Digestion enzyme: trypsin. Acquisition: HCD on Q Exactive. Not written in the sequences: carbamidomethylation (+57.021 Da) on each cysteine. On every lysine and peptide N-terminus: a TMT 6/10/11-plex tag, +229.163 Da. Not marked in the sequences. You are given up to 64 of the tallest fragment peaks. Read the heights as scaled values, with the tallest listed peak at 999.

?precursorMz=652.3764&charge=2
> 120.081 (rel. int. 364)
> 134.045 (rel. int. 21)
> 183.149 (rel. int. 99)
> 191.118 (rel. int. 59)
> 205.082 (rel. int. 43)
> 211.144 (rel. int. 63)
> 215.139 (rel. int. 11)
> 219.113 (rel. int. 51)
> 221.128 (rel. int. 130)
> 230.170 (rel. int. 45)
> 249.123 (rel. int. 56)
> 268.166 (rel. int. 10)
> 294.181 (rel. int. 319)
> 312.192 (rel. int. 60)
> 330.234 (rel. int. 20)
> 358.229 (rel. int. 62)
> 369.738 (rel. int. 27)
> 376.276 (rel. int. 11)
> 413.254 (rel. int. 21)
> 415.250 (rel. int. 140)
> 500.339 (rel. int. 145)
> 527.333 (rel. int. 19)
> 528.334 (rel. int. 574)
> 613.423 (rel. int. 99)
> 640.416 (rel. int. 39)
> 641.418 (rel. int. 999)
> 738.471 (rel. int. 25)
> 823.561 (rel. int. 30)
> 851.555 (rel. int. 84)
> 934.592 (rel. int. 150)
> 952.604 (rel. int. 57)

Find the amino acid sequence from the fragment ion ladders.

Precursor m/z = 652.3764, charge = 2+, neutral mass = 1302.738 Da.

Stepping through the b ions from the N-terminus, beginning from a proton (1.007):
b1 358.229: +357.222 = Q with the terminal +229.16
b2 415.250: +57.021 = G
b3 528.334: +113.084 = L/I
b4 641.418: +113.084 = L/I
b5 738.471: +97.053 = P
b6 851.555: +113.084 = L/I
b7 952.604: +101.049 = T
Interval from the last b ion to the full peptide (MH+ less H2O): 333.13 = a mass that would fit F + W, or M(+15.99) + W

Putting the steps together: QGLLPLT[gap 333.13]. This is not a full sequence. Each L may be isoleucine.

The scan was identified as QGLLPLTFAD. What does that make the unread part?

FAD accounts for the 333.13 gap (calc. 333.132).
Total: 1302.739 Da calculated, 1302.738 Da from the precursor.

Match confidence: very strong
Assigned peaks:
- 641.418: b4+
- 528.334: b3+
- 120.081: imm(F)
- 294.181: int PLT-H2O
- 934.592: b7-H2O+
- 500.339: a3+
- 415.250: b2+
- 221.128: int TF-CO
- 183.149: int LP-CO
- 613.423: a4+
- 851.555: b6+
- 211.144: int LP
- 358.229: b1+
- 312.192: int PLT
- 191.118: int FA-CO
- 952.604: b7+
- 249.123: int TF
- 219.113: int FA
- 230.170: cleaved tag
- 205.082: y2+
- 823.561: a6+
- 738.471: b5+
- 134.045: y1+
- 330.234: a1+
- 215.139: int LT